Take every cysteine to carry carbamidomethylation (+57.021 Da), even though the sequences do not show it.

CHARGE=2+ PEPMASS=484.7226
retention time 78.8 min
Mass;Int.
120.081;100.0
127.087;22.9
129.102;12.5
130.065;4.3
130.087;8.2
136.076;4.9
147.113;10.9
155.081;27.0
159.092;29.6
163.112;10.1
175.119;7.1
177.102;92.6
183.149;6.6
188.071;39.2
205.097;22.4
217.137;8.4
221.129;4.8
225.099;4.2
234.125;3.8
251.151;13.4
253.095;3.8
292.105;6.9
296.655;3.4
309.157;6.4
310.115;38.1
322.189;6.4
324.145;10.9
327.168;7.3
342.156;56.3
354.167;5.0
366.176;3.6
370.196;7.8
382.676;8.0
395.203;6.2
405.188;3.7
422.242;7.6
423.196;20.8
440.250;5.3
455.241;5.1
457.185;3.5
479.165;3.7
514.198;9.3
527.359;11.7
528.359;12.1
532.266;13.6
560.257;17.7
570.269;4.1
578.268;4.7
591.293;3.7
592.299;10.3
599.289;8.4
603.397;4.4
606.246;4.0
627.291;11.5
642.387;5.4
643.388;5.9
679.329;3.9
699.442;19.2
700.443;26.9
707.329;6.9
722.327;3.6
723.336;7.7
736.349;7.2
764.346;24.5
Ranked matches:
* GFGDHIHW [almost certain, 99%]
Modifications: none | Formula: C46H57N13O11 | Monoisotopic mass: 967.4300 Da | Error: +0.6 ppm | Protein: Thioredoxin domain-containing protein 12 (TXNDC12, O95881) | Protein's organism: Homo sapiens | Stretches of unproven order: G1-F2
Ions assigned: 342.156 [y2] | 455.241 [y3] | 592.299 [y4] | 296.655 [y4²⁺] | 707.329 [y5] | 354.167 [y5²⁺] | 205.097 [b2] | 514.198 [b5] | 627.291 [b6] | 764.346 [b7] | 382.676 [b7²⁺] | 324.145 [y2-H2O] | 177.102 [a2] | 234.125 [a3] | 736.349 [a7] | 225.099 [internal DH-CO] | 251.151 [internal HI] | 253.095 [internal DH] | 310.115 [internal GDH] | 366.176 [internal DHI] | 423.196 [internal GDHI] | 457.185 [internal FGDH] | 120.081 [immonium F] | 159.092 [immonium W]

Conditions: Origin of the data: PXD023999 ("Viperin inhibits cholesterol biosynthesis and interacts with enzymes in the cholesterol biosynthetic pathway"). Organism(s): Homo sapiens. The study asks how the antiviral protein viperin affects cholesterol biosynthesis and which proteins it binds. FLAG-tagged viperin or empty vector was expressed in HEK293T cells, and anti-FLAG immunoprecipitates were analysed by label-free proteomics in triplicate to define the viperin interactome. Recorded for this sample: strain: HEK293T; material: cells; genotype: 3x-FLAG-viperin overexpression; treatment: anti-FLAG pull-down; extract: anti-FLAG immunoprecipitation. The proteins underwent trypsin digestion. The instrument in this experiment was Orbitrap Fusion; ions were fragmented by HCD.